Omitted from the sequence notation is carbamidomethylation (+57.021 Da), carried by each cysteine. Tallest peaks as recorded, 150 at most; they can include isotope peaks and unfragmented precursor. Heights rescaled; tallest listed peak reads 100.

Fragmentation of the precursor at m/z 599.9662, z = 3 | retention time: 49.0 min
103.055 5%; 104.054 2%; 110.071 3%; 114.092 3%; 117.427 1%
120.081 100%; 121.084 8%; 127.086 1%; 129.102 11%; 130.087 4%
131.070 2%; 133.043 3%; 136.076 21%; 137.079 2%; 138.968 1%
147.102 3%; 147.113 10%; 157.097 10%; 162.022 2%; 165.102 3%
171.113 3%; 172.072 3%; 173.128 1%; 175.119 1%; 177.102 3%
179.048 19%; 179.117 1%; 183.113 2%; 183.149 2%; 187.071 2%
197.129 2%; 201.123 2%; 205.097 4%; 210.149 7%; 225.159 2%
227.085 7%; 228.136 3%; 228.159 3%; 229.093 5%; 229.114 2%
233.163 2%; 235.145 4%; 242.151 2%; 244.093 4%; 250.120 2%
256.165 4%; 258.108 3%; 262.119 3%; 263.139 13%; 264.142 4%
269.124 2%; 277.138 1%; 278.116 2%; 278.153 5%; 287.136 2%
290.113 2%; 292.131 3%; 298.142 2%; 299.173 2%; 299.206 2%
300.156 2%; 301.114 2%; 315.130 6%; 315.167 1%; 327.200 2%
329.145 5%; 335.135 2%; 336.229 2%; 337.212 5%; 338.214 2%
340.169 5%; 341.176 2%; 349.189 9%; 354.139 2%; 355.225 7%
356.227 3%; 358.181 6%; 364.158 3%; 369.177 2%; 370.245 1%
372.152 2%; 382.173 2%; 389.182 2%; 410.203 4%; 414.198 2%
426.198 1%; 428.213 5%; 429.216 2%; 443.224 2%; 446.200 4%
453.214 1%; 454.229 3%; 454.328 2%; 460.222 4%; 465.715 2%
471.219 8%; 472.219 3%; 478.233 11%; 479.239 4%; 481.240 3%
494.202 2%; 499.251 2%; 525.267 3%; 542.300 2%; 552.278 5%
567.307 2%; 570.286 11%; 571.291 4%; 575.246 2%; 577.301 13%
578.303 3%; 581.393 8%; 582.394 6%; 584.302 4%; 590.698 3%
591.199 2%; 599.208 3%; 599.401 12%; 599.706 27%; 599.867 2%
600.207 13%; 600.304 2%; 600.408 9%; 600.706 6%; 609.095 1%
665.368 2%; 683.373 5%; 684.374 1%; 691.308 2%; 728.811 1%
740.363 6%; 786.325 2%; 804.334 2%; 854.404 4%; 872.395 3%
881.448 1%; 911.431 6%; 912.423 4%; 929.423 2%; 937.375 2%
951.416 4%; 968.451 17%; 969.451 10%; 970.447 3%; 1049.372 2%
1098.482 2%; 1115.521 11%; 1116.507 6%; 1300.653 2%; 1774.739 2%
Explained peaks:
ion	m/z
y1 +K	147.113
y2 +M	278.153
y3 +A	349.189
y4 +E	478.233
y5 +V	577.301
y6 +Y	740.363
y7 +N	854.404
y8 +G	911.431
y9 +G	968.451
y10 +F	1115.521
b2 +VG	157.097
b3 +V	256.165
b5 +GD	428.213
b6 +A	499.251
b7 +A	570.286
b8 +I	683.373
y1-NH3	130.087
y4-H2O	460.222
y9-NH3	951.416
y10-NH3	1098.482
b5-H2O	410.203
b6-H2O	481.240
b7-H2O	552.278
b8-H2O	665.368
a2	129.102
int. GN	172.072
int. FG-CO	177.102
int. DA	187.071
int. FG	205.097
int. GGN	229.093
int. YV-CO	235.145
int. GDA	244.093
int. DAA	258.108
int. FGG	262.119
int. YV	263.139
int. VEA	300.156
int. GDAA	315.130
int. GVGD	329.145
int. GNY	335.135
imm. M	104.054
imm. F	120.081
imm. Y	136.076
imm. F isotope	121.084
imm. Y isotope	137.079
int. YV isotope	264.142
b5 isotope	429.216
y4 isotope	479.239
b7 isotope	571.291
y5 isotope	578.303
b8 isotope	684.374
y9 isotope	969.451
y9 2nd isotope	970.447
Likeliest peptide: VGVGDAAIFGGNYVEAMK (confidence 0.99)
Formula: C80H124N20O25S
Theoretical neutral mass: 1796.8767 Da
Mass error: +0.0 ppm
Bonds covered: 15 of 17
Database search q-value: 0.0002
Specificity: one end was not made by the enzyme
Stretches of unproven order: V1-G2, G4-D5

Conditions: Peptides were generated by digestion with trypsin. Instrument used: Q Exactive HF. Fragmentation used: HCD.